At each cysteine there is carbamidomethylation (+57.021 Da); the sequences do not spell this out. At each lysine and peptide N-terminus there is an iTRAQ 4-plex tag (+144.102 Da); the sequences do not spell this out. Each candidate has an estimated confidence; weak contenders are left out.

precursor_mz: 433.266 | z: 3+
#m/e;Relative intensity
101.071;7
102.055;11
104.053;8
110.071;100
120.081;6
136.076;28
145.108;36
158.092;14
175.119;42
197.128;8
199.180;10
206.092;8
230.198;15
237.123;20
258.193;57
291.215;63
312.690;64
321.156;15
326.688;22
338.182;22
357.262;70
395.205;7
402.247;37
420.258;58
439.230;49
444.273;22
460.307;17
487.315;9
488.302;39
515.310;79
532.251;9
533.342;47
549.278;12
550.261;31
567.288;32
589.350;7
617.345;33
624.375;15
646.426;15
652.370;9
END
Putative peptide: LWAHLIEK, 99%
Modifications: only the fixed ones
Chemical formula: C57[13C]6H100N14[15N]2O13
Intensity explained: 51%
Bond coverage: 7 of 7
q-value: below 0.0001
Taxon: Mus musculus
Residues the ladder does not order: none
Annotated peaks:
102.055	immonium E
110.071	immonium H
145.108	cleaved tag
230.198	a1
258.193	b1
291.215	y1
326.688	b4++
402.247	y2-H2O
420.258	y2
444.273	b2
487.315	a3
515.310	b3
533.342	y3
624.375	a4
646.426	y4
652.370	b4

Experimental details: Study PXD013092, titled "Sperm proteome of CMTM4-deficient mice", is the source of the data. The material is from Mus musculus. Experimental condition: material: sperm; itraq mix: Cmtm4 knockout and wild type. Proteolysis was carried out with trypsin. Acquisition was done on Q Exactive.